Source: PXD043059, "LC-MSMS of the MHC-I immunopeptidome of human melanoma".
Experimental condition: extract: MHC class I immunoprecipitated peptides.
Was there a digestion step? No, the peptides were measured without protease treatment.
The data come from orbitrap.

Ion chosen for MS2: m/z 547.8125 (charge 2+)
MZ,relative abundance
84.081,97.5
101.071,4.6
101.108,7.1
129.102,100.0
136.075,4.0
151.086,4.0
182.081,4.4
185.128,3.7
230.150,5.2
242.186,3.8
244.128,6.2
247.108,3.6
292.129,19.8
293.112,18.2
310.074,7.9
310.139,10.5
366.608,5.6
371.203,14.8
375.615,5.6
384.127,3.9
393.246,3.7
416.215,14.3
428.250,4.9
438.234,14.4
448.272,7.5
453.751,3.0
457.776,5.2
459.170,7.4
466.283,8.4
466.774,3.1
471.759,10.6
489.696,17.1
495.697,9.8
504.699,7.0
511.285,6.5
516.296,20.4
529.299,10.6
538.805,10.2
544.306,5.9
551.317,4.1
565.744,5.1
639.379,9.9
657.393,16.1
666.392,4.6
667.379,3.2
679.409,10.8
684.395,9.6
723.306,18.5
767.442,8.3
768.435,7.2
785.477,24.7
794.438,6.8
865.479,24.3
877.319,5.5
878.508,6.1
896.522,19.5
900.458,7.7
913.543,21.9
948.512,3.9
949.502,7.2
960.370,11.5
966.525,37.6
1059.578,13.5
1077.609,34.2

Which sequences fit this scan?
KTADKLKQY 99%

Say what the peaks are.
84.08 immonium K-NH3
101.07 immonium Q
101.11 a1+
136.08 immonium Y
182.08 y1+
230.15 b2+
292.13 y2-H2O+
293.11 y2-NH3+
310.14 y2+
393.25 b7++
416.22 b4+
428.25 internal ADKL
438.23 y3+
448.27 b8-H2O++
538.81 precursor-H2O++
544.31 b5+
551.32 y4+
639.38 b6-H2O+
657.39 b6+
679.41 y5+
785.48 b7+
794.44 y6+
865.48 y7+
896.52 b8-NH3+
913.54 b8+
948.51 y8-H2O+
949.50 y8-NH3+
966.53 y8+

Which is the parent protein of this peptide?
Arf-GAP with SH3 domain, ANK repeat and PH domain-containing protein 1 (ASAP1, Q9ULH1), residues 256 to 264.